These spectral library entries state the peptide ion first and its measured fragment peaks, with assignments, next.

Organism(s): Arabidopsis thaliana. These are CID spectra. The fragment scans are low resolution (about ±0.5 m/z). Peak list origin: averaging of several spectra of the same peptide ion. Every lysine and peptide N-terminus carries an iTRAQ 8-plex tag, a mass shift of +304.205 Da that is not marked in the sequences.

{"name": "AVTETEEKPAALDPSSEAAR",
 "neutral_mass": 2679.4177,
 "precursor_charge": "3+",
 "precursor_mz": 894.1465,
 "productMz": [376.31, 468.32, 475.45, 699.47, 700.49, 705.38, 717.44, 718.46, 719.52, 734.88, 749.22, 750.17, 769.43, 770.24, 785.64, 792.28, 803.52, 808.92, 809.75, 815.76, 821.48, 822.34, 826.76, 832.61, 833.58, 835.44, 849.64, 850.67, 853.92, 857.71, 858.47, 859.74, 860.37, 864.43, 865.31, 867.63, 868.67, 873.59, 917.15, 917.88, 925.34, 935.56, 945.57, 966.51, 967.33, 973.52, 974.37, 982.81, 983.69, 998.32, 1002.89, 1016.50, 1029.68, 1060.32, 1064.57, 1065.68, 1081.48, 1082.52, 1104.00, 1104.88, 1123.02, 1140.18, 1144.57, 1153.17, 1154.11, 1168.62, 1179.86, 1184.63, 1185.65, 1186.76, 1188.51, 1189.15, 1189.87, 1190.78, 1192.73, 1193.70, 1222.89, 1229.67, 1230.65, 1231.57, 1232.53, 1233.41, 1259.24, 1260.13, 1260.95, 1261.85, 1267.14, 1268.14, 1269.01, 1269.80, 1270.68, 1278.64, 1489.87, 1490.89, 1496.70, 1588.86, 1659.92, 1660.98, 1661.97, 1746.07],
 "h": [7, 3, 5, 4, 2, 4, 100, 31, 7, 3, 38, 8, 4, 5, 3, 2, 2, 8, 4, 3, 2, 12, 2, 8, 7, 2, 2, 4, 7, 8, 3, 15, 5, 3, 3, 3, 14, 4, 4, 4, 5, 4, 2, 4, 3, 3, 2, 94, 23, 3, 4, 3, 2, 5, 11, 5, 4, 2, 13, 2, 2, 3, 3, 6, 8, 3, 4, 22, 15, 5, 12, 18, 19, 2, 2, 2, 3, 2, 4, 12, 11, 3, 4, 3, 3, 3, 2, 2, 3, 4, 3, 3, 3, 2, 4, 2, 8, 4, 2, 2],
 "assignment": ["b1", "", "b2", "y7-18", "y7-18 13C", "b4", "y7", "y7 13C", "", "", "b8^2", "", "", "", "", "", "", "", "", "", "", "", "", "", "", "", "", "", "", "", "", "b11-18^2", "", "", "", "", "b11^2", "y14^2", "", "", "", "b6", "y9", "", "", "", "", "b13^2", "", "", "", "y10", "", "", "b7", "", "", "", "y18^2", "", "", "", "", "y19^2", "", "", "", "y12", "y12 13C", "", "", "", "", "", "", "", "", "", "", "", "", "", "", "", "", "", "", "", "", "", "", "", "", "", "", "", "", "", "", "y14"]}
Certainty: 0.99